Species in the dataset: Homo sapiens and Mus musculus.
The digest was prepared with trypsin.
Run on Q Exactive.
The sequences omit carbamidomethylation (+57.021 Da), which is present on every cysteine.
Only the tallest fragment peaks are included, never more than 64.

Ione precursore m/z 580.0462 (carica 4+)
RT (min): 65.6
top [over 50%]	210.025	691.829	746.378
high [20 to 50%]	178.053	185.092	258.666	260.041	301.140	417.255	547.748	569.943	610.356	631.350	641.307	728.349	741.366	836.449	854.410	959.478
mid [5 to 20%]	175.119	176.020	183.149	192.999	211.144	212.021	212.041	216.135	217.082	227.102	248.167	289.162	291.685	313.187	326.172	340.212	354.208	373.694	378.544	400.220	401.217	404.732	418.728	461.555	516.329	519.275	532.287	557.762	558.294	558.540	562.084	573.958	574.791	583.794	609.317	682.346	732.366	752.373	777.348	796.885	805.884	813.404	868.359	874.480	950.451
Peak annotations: y1 (175.12), y2 (289.16), y3 (417.26), y4 (516.33), y4²⁺ (258.67), y5 (631.35), y6 (746.38), y6²⁺ (373.69), y7 (874.48), y8²⁺ (519.28), y9²⁺ (583.79), y10²⁺ (641.31), y11²⁺ (691.83), y11³⁺ (461.56), y12²⁺ (741.37), y13²⁺ (805.88), y14²⁺ (854.41), y14³⁺ (569.94), y16²⁺ (959.48), b2 (185.09), b4 (400.22), b6 (610.36), b7²⁺ (354.21), b8 (836.45), b8²⁺ (418.73), y9-H2O²⁺ (574.79), y12-H2O²⁺ (732.37), y13-H2O²⁺ (796.89), int. PL-CO (183.15), int. PL (211.14), int. SK (216.14), int. TD (217.08), int. PE (227.10), int. PSK (313.19), int. PEV (326.17)
Best candidate: SPSKPLPEVTDEYKN[+0.9840]DVKNR
Confidence: very high, 99%
Modifications: deamidation on N15; Theoretical neutral mass: 2316.1598 Da; Precursor error: -1.8 ppm; Matched intensity: 58%; Backbone bonds with an ion: 16 of 19; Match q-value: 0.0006; Protein match: Lupus La protein (SSB, P05455)